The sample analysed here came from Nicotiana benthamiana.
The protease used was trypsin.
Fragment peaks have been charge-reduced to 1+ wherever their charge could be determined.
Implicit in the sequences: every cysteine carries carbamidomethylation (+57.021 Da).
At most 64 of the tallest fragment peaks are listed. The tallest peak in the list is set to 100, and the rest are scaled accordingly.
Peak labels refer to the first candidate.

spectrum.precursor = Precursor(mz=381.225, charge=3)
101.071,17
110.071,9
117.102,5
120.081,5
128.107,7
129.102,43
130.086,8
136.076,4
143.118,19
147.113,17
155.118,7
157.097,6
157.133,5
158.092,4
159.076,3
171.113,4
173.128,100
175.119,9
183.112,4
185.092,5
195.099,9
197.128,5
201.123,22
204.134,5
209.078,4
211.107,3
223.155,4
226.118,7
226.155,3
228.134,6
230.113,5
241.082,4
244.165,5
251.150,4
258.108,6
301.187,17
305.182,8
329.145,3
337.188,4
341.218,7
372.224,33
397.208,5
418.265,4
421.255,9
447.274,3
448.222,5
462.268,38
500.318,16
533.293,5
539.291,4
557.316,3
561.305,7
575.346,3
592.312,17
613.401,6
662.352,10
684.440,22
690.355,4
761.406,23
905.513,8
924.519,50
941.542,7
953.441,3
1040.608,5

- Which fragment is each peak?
  101.071 = imm(Q), 129.102 = y1-H2O, 130.086 = y1-NH3, 147.113 = y1, 173.128 = a2, 183.112 = b2-H2O, 201.123 = b2, 226.118 = internal PQ, 226.155 = internal KP, 228.134 = internal VQ, 230.113 = internal QE-CO, 258.108 = internal QE, 301.187 = a3, 329.145 = internal QEA, 372.224 = y3, 462.268 = y8-H2O 2+, 500.318 = y4, 613.401 = y5, 684.440 = y6, 924.519 = y8-NH3, 941.542 = y8, 1040.608 = y9

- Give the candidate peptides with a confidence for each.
  TVQEAIKPQK [98%]

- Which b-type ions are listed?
  b2.

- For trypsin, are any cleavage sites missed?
  Count: 0.